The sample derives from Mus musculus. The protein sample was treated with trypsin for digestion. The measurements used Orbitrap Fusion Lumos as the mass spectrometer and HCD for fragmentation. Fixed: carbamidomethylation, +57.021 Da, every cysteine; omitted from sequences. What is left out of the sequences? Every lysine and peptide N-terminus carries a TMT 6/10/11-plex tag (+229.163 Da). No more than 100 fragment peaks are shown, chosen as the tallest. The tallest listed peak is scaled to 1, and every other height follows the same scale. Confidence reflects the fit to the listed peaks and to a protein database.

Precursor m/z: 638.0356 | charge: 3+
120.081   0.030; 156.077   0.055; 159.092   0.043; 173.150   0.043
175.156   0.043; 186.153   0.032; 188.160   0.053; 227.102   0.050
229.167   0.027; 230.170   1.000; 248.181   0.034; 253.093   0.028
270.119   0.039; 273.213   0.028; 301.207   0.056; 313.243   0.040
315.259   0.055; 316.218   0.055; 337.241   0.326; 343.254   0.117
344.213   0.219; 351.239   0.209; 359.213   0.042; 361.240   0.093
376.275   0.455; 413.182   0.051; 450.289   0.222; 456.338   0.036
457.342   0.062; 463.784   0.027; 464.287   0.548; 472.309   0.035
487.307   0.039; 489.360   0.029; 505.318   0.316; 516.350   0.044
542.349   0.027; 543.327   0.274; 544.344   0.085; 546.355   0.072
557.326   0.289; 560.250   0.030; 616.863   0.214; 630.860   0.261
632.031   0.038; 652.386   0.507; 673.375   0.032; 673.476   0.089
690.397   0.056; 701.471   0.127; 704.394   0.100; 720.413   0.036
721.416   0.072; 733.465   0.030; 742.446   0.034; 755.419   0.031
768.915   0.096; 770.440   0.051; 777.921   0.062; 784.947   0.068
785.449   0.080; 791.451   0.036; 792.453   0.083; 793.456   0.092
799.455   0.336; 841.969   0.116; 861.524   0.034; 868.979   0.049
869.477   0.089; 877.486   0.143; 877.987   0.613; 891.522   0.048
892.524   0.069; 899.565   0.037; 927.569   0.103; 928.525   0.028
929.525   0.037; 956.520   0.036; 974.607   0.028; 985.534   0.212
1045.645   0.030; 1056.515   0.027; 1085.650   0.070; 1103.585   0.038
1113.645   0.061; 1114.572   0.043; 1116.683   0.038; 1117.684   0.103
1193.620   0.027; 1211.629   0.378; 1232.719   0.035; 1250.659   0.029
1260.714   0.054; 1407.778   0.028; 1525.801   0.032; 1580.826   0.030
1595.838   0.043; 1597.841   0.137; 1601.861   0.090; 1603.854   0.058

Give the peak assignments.
376.275 y1, 505.318 y2, 652.386 y3, 799.455 y4, 985.534 y5, 1114.572 y6, 1211.629 y7, 784.947 y8^2, 344.213 b1, 701.471 b2, 351.239 b2^2, 927.569 b4, 464.287 b4^2, 1113.645 b5, 557.326 b5^2, 1260.714 b6, 630.860 b6^2, 1407.778 b7, 704.394 b7^2, 768.915 b8^2, 487.307 y2-H2O, 1193.620 y7-H2O, 316.218 a1, 673.476 a2, 899.565 a4, 1085.650 a5, 1232.719 a6, 632.031 parent-H2O^3, 227.102 int PE, 413.182 int PEW, 560.250 int PEWF, 770.440 int KPEW, 120.081 imm F, 159.092 imm W, 230.170 cleaved tag, 785.449 y8^2 13C

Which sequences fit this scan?
NKPEWFFEK
Confidence: firm
Alternatives: none found

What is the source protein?
Glutathione S-transferase omega-1 (Gsto1, O09131), residues 58 to 66.

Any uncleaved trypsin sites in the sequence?
None present.

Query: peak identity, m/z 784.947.
The signal at m/z 784.947 corresponds to y8^2, namely the last 8 residues (KPEWFFEK), charge 2+.

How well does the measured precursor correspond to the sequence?
Against the calculated m/z of 638.0360, the error is -0.7 ppm.